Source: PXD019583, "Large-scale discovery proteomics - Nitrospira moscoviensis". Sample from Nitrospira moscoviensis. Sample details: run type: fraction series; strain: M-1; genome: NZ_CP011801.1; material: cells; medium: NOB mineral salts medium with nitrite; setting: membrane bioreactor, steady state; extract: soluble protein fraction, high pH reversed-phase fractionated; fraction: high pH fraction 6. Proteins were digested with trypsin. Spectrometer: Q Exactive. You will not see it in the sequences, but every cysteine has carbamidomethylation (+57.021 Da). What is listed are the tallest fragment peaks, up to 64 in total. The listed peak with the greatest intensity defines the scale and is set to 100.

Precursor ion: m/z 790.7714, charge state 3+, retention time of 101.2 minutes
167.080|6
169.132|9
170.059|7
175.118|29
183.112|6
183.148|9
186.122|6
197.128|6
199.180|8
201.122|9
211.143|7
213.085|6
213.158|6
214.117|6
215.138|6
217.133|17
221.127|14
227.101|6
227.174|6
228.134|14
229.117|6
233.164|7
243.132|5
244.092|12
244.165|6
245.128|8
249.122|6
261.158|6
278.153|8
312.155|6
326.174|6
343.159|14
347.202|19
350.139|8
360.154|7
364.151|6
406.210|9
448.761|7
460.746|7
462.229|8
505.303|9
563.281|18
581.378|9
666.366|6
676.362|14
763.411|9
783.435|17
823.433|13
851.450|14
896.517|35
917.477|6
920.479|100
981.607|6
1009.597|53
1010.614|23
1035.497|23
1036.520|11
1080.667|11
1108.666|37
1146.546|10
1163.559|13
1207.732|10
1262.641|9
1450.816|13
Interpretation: AALERLELLVVQDPFLTDTAR
Probability correct: 0.99
Chemical formula: C106H176N28O33
Share of listed intensity explained: 73%
Backbone bonds with an ion: 13 of 20
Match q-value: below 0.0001
Source protein: Putative NADH-quinone oxidoreductase, subunit G (NITMOv2_0163, A0A0K2G6N0)
Residues: 649-669
Measured neutral mass: 2369.292 Da
Fragment ions: y1 at 175.118, y3 at 347.202, y4 at 462.229, y5 at 563.281, y6 at 676.362, y7 at 823.433, y8 at 920.479, y8++ at 460.746, y9 at 1035.497, y10 at 1163.559, y11 at 1262.641, b7 at 783.435, b8 at 896.517, b8++ at 448.761, b9 at 1009.597, b9++ at 505.303, b10 at 1108.666, b11 at 1207.732, b13 at 1450.816, y10-NH3 at 1146.546, a9 at 981.607, a10 at 1080.667, internal-LT-H2O at 197.128, internal-LL-CO at 199.180, internal-DP at 213.085, internal-LV at 213.158, internal-LT at 215.138, internal-PF-CO at 217.133, internal-LL at 227.174, internal-VQ at 228.134, internal-FL-CO at 233.164, internal-LE at 243.132, internal-QD at 244.092, internal-PF at 245.128, internal-FL at 261.158, internal-VQD at 343.159, internal-DPF at 360.154